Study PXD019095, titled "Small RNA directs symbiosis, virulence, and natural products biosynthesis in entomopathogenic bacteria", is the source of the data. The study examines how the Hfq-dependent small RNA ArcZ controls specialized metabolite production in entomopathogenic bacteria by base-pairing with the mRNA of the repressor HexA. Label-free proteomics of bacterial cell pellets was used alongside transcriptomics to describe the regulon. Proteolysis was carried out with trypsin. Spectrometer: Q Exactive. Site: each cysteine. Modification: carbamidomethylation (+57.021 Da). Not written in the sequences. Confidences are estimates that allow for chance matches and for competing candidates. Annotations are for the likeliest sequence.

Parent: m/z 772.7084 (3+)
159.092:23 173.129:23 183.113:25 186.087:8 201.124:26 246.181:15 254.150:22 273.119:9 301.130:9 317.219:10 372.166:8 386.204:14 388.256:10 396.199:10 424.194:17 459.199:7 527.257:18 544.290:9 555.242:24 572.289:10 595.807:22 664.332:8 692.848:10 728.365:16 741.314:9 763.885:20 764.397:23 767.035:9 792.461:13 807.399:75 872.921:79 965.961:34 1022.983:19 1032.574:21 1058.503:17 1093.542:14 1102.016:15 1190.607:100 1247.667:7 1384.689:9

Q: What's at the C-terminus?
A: Lysine (K)

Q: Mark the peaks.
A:
m/z 246.181: y2 +VK
m/z 317.219: y3 +A
m/z 388.256: y4 +A
m/z 792.461: y8
m/z 1190.607: y12
m/z 595.807: y12^2+
m/z 664.332: y13^2+ +H
m/z 1384.689: y14 +G
m/z 692.848: y14^2+
m/z 728.365: y15^2+ +A
m/z 763.885: y16^2+ +A
m/z 807.399: y17^2+ +S
m/z 872.921: y18^2+ +M
m/z 965.961: y19^2+ +W
m/z 1022.983: y20^2+ +N
m/z 1058.503: y21^2+ +A
m/z 1102.016: y22^2+ +S
m/z 201.124: b2 +LS
m/z 386.204: b4 +AN
m/z 572.289: b5 +W
m/z 183.113: b2-H2O
m/z 254.150: b3-H2O
m/z 173.129: a2
m/z 544.290: a5
m/z 767.035: parent-NH3^3+
m/z 186.087: int AN
m/z 273.119: int SAN
m/z 301.130: int NW
m/z 372.166: int ANW
m/z 459.199: int SANW
m/z 159.092: imm(W)
m/z 764.397: y16^2+ iso1

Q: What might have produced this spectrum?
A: LSANWMSAAGHPGEDAGLYAAVK
Match probability: 99%